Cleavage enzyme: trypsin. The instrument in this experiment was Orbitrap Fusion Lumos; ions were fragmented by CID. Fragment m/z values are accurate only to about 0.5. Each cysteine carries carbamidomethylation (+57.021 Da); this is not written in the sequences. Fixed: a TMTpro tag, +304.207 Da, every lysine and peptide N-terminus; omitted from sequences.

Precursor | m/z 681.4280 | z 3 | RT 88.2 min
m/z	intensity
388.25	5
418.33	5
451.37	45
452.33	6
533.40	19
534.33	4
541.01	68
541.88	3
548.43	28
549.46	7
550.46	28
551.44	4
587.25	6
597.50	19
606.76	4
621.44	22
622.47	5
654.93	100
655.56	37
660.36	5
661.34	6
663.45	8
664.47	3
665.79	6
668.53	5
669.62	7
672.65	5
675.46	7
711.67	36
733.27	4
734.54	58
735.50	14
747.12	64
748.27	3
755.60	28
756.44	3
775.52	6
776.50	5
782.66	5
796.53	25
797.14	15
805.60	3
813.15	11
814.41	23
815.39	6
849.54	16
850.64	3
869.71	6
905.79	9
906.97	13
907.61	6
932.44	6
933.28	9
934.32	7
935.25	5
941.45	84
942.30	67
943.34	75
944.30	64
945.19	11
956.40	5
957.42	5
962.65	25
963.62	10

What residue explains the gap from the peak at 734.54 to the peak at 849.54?
With a residue mass of 115.03, aspartate (D) matches the gap of 115.00.

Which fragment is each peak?
418.33 -> b1+; 451.37 -> y1+; 452.33 -> y1+ iso1; 533.40 -> b2+; 534.33 -> b2+ iso1; 541.01 -> b4++; 550.46 -> y2+; 551.44 -> y2+ iso1; 597.50 -> b5++; 621.44 -> y3+; 622.47 -> y3+ iso1; 654.93 -> b6++; 711.67 -> b7++; 734.54 -> y4+; 735.50 -> y4+ iso1; 747.12 -> b8++; 755.60 -> y8++; 796.53 -> b9++; 813.15 -> y9++; 849.54 -> y5+; 850.64 -> y5+ iso1; 962.65 -> y6+; 963.62 -> y6+ iso1

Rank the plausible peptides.
LDKDLDLAVK
Estimated probability: 99%
Not ruled out: none in contention

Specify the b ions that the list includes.
b1, b2, b4, b5, b6, b7, b8 and b9.